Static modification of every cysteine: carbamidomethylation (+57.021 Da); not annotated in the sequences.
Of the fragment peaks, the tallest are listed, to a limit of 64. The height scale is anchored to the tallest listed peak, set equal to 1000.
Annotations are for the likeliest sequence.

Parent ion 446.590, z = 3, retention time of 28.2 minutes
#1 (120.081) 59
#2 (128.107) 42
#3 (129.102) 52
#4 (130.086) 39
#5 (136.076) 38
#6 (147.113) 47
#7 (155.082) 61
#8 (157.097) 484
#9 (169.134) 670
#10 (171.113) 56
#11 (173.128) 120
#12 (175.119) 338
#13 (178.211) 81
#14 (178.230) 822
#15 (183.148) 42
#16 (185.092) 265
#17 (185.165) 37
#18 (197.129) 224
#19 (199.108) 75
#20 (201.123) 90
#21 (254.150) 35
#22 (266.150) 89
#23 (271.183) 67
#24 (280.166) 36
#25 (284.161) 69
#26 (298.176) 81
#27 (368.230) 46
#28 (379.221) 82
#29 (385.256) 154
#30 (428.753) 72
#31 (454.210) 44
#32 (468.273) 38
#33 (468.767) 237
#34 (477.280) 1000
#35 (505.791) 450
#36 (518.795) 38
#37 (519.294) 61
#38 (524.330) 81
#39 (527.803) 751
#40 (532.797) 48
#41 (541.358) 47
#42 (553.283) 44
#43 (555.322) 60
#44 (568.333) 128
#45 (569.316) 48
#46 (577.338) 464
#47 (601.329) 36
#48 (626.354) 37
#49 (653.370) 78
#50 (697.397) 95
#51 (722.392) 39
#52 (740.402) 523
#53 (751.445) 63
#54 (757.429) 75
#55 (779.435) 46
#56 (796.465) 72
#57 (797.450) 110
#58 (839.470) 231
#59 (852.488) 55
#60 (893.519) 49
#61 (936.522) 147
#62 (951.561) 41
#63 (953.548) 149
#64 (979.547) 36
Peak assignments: a2 (157.097), int PV-CO (169.134), int TP-CO (171.113), int VT-CO (173.128), y1 (175.119), b2 (185.092), int PV (197.129), int TP (199.108), int VT (201.123), b3-H2O (266.150), y4++ (271.183), int PVT-H2O (280.166), b3 (284.161), int PVT (298.176), y3-NH3 (368.230), y6++ (379.221), y3 (385.256), y7++ (428.753), y8-H2O++ (468.273), y8-NH3++ (468.767), y8++ (477.280), y9-H2O++ (518.795), y9-NH3++ (519.294), y4-NH3 (524.330), y9++ (527.803), y4 (541.358), y10-H2O++ (568.333), y10++ (577.338), y5-NH3 (653.370), y6-NH3 (740.402), y6 (757.429), y7-NH3 (839.470), y8-NH3 (936.522), y8 (953.548)
Candidates, best first:
* SPVTPVSERPIR (99%)
Elemental formula: C58H100N18O18 | Intensity explained: 72% | Bond coverage: 8 of 11 | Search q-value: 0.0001 | Observed mass: 1336.748 Da | Residues the ladder does not order: S1-P2, S7-E8, P10-I11

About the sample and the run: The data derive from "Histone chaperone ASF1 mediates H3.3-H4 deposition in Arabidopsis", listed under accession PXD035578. The material is from Arabidopsis thaliana. Experimental condition: strain: Col-0; method: IP-MS, 140 min gradient, Orbitrap. The protein sample was treated with trypsin for digestion. Fragmentation type: HCD.